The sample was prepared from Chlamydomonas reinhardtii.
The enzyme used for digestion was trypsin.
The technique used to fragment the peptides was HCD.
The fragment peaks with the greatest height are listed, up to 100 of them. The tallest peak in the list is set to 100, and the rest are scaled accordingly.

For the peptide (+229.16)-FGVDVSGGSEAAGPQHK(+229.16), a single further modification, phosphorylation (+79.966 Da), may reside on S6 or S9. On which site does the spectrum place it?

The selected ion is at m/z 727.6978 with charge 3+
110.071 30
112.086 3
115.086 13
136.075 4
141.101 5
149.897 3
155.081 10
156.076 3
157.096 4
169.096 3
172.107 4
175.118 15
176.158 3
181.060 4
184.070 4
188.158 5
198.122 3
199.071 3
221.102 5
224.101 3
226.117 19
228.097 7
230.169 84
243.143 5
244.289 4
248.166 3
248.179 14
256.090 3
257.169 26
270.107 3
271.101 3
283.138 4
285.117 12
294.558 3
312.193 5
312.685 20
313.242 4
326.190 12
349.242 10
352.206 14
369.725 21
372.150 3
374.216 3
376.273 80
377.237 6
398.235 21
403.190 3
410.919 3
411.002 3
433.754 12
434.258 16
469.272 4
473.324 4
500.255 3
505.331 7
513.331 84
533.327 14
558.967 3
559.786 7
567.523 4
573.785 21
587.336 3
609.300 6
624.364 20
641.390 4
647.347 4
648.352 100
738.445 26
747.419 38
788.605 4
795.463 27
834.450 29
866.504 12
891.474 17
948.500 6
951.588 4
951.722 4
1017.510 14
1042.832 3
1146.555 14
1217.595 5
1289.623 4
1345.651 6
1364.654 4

S9 bears the modification, and the peptide is (+229.16)-FGVDVSGGS(+79.97)EAAGPQHK(+229.16). Ion evidence (b6 at 834.450, b7 at 891.474 and b8 at 948.500) fits S9, not S6.

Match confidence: very strong
Peak identities:
b4	648.35
intact tag	230.17
y2	513.33
y1	376.27
b5	747.42
immonium H	110.07
b6	834.45
y5	795.46
y2²⁺	257.17
y4	738.45
y4²⁺	369.73
y5²⁺	398.24
y3-NH3²⁺	312.69
y3-NH3	624.36
int. PQ	226.12
b7	891.47
b2	434.26
b9-H3PO4	1017.51
b10-H3PO4	1146.56
b3	533.33
y6²⁺	433.75
y6	866.50
a1	349.24
int. GP	155.08
a3	505.33
b8	948.50
b1	377.24
b13-H3PO4	1345.65
b11-H3PO4	1217.60
int. GPQ	283.14
y7²⁺	469.27
y3	641.39
int. GV	157.10
int. PQ-CO	198.12